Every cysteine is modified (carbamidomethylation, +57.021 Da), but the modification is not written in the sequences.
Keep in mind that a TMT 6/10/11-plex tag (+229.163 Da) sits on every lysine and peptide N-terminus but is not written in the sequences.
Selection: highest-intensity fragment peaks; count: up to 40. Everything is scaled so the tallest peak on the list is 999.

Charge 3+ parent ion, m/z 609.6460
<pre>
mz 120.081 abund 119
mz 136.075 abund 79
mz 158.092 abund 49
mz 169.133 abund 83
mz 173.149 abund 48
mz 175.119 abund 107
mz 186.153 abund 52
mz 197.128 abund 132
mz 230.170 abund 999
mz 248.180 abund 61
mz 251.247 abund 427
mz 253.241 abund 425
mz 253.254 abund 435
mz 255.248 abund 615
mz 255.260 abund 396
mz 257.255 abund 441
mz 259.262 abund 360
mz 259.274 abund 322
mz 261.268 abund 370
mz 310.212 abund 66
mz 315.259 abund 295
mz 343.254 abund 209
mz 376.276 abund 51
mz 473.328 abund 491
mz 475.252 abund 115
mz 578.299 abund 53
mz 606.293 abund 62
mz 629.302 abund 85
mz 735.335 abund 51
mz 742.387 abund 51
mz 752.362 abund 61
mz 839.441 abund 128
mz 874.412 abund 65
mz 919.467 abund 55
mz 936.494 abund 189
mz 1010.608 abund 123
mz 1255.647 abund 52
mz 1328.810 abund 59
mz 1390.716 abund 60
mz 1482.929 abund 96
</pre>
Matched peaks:
cleaved tag: 230.17
y8: 936.49
y7: 839.44
Imm-F: 120.08
b2: 475.25
y1: 175.12
y5: 629.30
Imm-Y: 136.08
b5-NH3: 874.41
b3: 606.29
y8-NH3: 919.47
a3: 578.30
b9: 1255.65
b4: 735.34
y6: 742.39
y1-NH3: 158.09
Suggested sequence: MNMERPPIGYFSR, 0.99
Mods: only the fixed ones
Error: -0.5 ppm
Backbone bonds with an ion: 9 of 12
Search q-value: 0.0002
Taxon: Mytilus galloprovincialis
Residues the ladder does not order: M1-N2, Y10-S12

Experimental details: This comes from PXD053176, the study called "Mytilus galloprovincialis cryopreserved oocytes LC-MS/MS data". Organism of origin: Mytilus galloprovincialis. Enzymatic digestion was performed using trypsin. Spectra from LTQ Orbitrap Elite.